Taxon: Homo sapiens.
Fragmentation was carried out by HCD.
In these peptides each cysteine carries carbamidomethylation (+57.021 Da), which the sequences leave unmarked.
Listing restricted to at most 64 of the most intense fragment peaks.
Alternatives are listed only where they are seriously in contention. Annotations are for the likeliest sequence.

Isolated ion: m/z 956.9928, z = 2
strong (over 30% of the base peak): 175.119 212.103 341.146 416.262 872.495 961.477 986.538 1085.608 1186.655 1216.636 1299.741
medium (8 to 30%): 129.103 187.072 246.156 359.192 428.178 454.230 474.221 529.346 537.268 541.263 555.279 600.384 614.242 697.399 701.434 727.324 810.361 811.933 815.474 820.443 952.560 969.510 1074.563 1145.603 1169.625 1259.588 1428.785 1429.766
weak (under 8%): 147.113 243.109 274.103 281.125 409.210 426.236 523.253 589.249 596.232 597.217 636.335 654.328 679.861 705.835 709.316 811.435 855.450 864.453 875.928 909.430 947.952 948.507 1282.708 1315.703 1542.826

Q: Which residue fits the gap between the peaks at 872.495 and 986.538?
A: It works out to 114.043, which fits asparagine (N) (residue mass 114.043).

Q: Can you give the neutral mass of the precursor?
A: Taking the proton mass 1.00728 off the m/z and then multiplying by 2 gives 1911.971 Da.

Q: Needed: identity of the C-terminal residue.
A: R = arginine.

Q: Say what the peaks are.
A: y1 175.119, b2 187.072, int PN 212.103, y2 246.156, b3 274.103, int PNE 341.146, y4 416.262, int SPNE 428.178, int PNEL 454.230, y5 529.346, int PNELT 555.279, b6-H2O 596.232, b6-NH3 597.217, y6 600.384, b6 614.242, y7 701.434, b7-H2O 709.316, b7 727.324, b8-H2O 810.361, y16-H2O++ 811.435, y16-NH3++ 811.933, y8 815.474, y16++ 820.443, y17-NH3++ 855.450, y9 872.495, b9-H2O 909.430, y10-NH3 969.510, y10 986.538, y11 1085.608, y12-NH3 1169.625, y12 1186.655, y13-NH3 1282.708, y13 1299.741, y14 1428.785, y15 1542.826

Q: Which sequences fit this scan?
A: {"N(deam)ASPNELTVNGNTALGIAR": 0.99}

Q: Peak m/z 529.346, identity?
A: Ion y5 is the peak at m/z 529.346: the last 5 residues (LGIAR), charge 1+.

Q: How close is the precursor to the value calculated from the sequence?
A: Computed m/z 956.9898, giving +3.1 ppm error.

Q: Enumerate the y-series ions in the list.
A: y1, y2, y4, y5, y6, y7, y8, y9, y10, y11, y12, y13, y14, y15 and y16.

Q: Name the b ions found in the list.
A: b2, b3, b6 and b7.